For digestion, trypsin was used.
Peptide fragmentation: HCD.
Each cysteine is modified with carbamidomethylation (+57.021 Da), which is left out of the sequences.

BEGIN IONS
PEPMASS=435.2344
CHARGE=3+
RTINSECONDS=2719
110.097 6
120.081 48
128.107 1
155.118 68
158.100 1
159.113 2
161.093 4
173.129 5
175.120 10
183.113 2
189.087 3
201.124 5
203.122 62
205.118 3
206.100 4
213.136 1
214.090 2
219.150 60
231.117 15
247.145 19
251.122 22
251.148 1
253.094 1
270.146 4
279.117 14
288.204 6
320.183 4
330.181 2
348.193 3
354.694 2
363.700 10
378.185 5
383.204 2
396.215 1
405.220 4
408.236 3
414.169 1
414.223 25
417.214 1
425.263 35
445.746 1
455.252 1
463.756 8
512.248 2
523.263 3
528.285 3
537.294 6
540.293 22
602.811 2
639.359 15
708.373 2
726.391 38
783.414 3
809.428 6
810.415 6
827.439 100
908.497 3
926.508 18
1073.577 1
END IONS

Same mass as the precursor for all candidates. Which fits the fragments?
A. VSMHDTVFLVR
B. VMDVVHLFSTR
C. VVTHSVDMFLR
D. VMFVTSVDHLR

Result: D, VMFVTSVDHLR.

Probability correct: 99%
Identified fragments:
175.120: y1+ +R
288.204: y2+ +L
425.263: y3+ +H
213.136: y3++
540.293: y4+ +D
639.359: y5+ +V
320.183: y5++
726.391: y6+ +S
363.700: y6++
827.439: y7+ +T
414.223: y7++
926.508: y8+ +V
463.756: y8++
1073.577: y9+ +F
537.294: y9++
602.811: y10++ +M
231.117: b2+ +VM
378.185: b3+ +F
408.236: y3-NH3+
523.263: y4-NH3+
354.694: y6-H2O++
809.428: y7-H2O+
810.415: y7-NH3+
405.220: y7-H2O++
908.497: y8-H2O+
528.285: y9-H2O++
203.122: a2+
161.093: internal-TS-CO
173.129: internal-VT-CO
183.113: internal-VT-H2O
189.087: internal-TS
201.124: internal-VT
219.150: internal-FV-CO
247.145: internal-FV
251.122: internal-MF-CO
253.094: internal-DH
279.117: internal-MF
330.181: internal-FVT-H2O
348.193: internal-FVT
120.081: immonium F